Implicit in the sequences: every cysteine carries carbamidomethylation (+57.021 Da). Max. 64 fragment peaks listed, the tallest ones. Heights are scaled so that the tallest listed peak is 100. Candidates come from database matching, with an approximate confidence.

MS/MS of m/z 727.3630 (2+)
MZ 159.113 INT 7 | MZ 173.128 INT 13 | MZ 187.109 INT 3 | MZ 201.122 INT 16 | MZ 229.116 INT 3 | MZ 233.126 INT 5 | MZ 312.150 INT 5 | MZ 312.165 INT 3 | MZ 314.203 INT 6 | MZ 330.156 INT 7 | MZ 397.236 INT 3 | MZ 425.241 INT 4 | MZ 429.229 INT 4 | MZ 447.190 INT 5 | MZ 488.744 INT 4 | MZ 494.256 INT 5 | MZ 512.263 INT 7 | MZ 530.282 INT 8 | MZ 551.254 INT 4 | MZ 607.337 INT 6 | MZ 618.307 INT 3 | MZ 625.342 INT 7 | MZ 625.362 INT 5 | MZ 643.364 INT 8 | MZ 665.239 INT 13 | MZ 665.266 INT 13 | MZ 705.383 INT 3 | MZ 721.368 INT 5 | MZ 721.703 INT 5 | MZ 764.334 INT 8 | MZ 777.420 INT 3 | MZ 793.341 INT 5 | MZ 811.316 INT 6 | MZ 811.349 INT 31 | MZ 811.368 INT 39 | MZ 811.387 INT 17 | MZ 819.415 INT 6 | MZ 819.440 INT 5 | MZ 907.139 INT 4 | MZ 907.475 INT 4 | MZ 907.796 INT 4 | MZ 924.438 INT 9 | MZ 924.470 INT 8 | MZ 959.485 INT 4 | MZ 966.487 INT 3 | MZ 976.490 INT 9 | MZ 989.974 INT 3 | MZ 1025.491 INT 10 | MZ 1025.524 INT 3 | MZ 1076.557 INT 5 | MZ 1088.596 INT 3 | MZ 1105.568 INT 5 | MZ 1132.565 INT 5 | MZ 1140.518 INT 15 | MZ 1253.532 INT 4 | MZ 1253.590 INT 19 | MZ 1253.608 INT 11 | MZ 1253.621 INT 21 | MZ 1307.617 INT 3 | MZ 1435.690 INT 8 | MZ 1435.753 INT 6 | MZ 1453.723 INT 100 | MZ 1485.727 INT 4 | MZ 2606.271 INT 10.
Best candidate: TVLDTLPYGEW[+31.9898]K, 85%
Mods: dioxidation on W11 | Formula: C67H100N14O22 | Matched intensity: 47% | Backbone bonds with an ion: 7 of 11 | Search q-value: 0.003
Fragment annotation:
- p, 1453.723
- y6, 811.368
- b2, 201.122
- y9, 1140.518
- a2, 173.128
- y10, 1253.608
- y8, 1025.491
- y7, 924.438
- b6, 643.364
- b5, 530.282
- b5-18, 512.263
- b3, 314.203
- b6-18, 625.362
- y6-18, 793.341
- internal PYGE, 447.190
- b4, 429.229
- y4, 551.254
- y10-18(2+), 618.307
- b11, 1307.617

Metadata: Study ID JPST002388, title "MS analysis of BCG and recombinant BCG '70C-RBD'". Sample conditions: organism: Mycobacterium bovis BCG; medium: Sauton medium; extract: SDS-PAGE gel band, in-gel trypsin digest. The proteins were cleaved with trypsin. Instrument used: TripleTOF 5600.